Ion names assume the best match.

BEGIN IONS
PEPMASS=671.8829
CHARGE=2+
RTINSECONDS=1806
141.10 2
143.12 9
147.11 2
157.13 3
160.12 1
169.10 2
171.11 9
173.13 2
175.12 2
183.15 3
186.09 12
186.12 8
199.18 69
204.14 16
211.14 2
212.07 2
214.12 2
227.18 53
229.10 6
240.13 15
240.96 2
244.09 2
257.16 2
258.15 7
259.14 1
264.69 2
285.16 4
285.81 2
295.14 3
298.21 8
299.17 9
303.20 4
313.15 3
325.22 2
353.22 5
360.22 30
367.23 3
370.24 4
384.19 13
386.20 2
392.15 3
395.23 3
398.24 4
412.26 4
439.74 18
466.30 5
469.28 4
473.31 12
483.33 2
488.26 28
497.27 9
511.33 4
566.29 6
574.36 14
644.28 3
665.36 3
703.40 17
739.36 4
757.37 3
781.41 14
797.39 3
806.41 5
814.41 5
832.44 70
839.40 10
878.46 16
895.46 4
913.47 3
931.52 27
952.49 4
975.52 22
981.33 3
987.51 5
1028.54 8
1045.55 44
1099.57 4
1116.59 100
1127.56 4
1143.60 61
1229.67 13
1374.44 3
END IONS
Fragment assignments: [(147.11, "y1"), (204.14, "y2"), (303.20, "y3"), (360.22, "y4"), (473.31, "y5"), (574.36, "y6"), (703.40, "y7"), (832.44, "y8"), (931.52, "y9"), (1045.55, "y10"), (1116.59, "y11"), (1229.67, "y12"), (227.18, "b2"), (298.21, "b3"), (412.26, "b4"), (511.33, "b5"), (186.12, "y2-H2O"), (1099.57, "y11-NH3"), (395.23, "b4-NH3"), (199.18, "a2"), (186.09, "internal AN"), (214.12, "internal NV"), (285.16, "internal ANV"), (299.17, "internal LAN"), (398.24, "internal LANV")]
Matches:
* ILANVEETIGVGK, probability 99%
Mods: none; Formula: C59H103N15O20; Calculated mass: 1341.7504 Da; Precursor mass error: +0.6 ppm; Neutral mass: 1341.751 Da; Stretches of unproven order: none
Likely interfering peptide: AVSLPSQALPAPPPGHMAIR (3+, m/z 670.70): b2 171.11, y1 175.12, b3 258.15, y7 781.41, y8 878.46, y9 975.52, y11 1143.60

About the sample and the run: Sample species: Arabidopsis thaliana. Protein digestion was performed with trypsin.